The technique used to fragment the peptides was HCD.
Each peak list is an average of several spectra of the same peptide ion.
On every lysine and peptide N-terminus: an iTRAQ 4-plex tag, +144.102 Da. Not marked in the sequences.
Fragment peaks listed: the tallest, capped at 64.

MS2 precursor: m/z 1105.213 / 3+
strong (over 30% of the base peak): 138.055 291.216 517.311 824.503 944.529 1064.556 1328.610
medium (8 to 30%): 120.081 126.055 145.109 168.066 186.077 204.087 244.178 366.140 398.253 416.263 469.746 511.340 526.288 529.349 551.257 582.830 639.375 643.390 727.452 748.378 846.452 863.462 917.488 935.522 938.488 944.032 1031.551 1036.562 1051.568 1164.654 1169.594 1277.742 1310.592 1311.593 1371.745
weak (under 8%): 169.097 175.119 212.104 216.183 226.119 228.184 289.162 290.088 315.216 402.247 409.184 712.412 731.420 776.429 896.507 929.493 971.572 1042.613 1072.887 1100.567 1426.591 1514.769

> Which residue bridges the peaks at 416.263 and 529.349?
The peaks are 113.086 apart, matching leucine or isoleucine (L/I) with residue mass 113.084.

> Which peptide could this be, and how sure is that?
#1 VATLNS[+79.9663]EEENDPPTYKDAFPPLPEK - firm

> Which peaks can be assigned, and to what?
  291.216 y1
  517.311 y3
  727.452 y5
  824.503 y6
  971.572 y7
  1042.613 y8
  944.529 y14(2+)
  244.178 b1
  315.216 b2
  416.263 b3
  529.349 b4
  643.390 b5
  1426.591 b11
  402.247 y2-H2O
  935.522 y14-H2O(2+)
  398.253 b3-H2O
  511.340 b4-H2O
  712.412 b6-H3PO4
  1328.610 b11-H3PO4
  216.183 a1
  731.420 internal PPTYK
  846.452 internal PPTYKD
  120.081 immonium F
  145.109 cleaved tag

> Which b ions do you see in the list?
b1, b2, b3, b4, b5 and b11.

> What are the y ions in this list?
y1, y3, y5, y6, y7, y8 and y14.

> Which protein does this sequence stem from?
Vigilin (Hdlbp, Q8VDJ3), residues 26 to 50.